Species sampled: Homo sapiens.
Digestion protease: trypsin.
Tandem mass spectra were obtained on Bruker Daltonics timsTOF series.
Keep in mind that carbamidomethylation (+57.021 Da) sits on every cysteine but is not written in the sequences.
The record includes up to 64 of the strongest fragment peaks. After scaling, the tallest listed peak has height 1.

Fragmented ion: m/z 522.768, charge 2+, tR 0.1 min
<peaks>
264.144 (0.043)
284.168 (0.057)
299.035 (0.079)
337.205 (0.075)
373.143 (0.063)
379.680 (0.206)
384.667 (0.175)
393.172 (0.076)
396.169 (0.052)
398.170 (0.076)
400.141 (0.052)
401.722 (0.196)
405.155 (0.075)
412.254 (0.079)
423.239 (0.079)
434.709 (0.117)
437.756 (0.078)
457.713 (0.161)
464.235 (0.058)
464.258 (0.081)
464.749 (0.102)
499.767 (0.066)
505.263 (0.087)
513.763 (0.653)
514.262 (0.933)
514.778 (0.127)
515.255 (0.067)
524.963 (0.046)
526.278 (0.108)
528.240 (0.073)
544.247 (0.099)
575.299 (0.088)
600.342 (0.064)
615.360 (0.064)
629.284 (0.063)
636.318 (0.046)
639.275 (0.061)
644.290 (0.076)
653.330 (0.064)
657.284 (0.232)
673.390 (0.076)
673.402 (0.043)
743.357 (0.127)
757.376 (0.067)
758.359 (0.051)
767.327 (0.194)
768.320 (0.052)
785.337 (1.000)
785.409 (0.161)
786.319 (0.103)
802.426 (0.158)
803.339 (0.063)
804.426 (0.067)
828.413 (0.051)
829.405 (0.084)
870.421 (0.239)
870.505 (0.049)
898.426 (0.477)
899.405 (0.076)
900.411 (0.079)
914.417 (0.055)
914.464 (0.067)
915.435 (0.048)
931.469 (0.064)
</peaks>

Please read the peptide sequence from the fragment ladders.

Precursor m/z 522.768, charge 2+, neutral mass 1043.521 Da.

y ladder from the C-terminus, baseline water + proton = 19.018:
y 673.402: +654.384 = an unassigned stretch
y 802.426: +129.024 = E
y 931.469: +129.043 = E
From: last y ion; to: whole peptide (MH+); difference: 113.06 = A with the terminal +42.01

The b-ion series, read from the N-terminus, with a start of 1.007 (one proton):
b 528.240: +527.233 = an unassigned stretch
b 657.284: +129.044 = E
b 785.337: +128.053 = Q
b 898.426: +113.089 = L/I
(MH+ - H2O) less the final b ion: 128.09 = K

From b 528.240, y 673.402 and the neutral mass: 156.11 = R

With a calculated mass of 1043.525 Da, (ac)-AEEREQIK is the matched peptide. The ladders do not distinguish L from I.

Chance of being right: 85%
Ions assigned: 673.402 = y5, 337.205 = y5++, 802.426 = y6 +E, 401.722 = y6++, 931.469 = y7 +E, 528.240 = b4, 657.284 = b5 +E, 785.337 = b6 +Q, 393.172 = b6++, 898.426 = b7 +I, 785.409 = y6-NH3, 914.464 = y7-NH3, 639.275 = b5-H2O, 767.327 = b6-H2O, 768.320 = b6-NH3, 384.667 = b6-NH3++, 629.284 = a5, 513.763 = precursor-H2O++, 514.262 = precursor-NH3++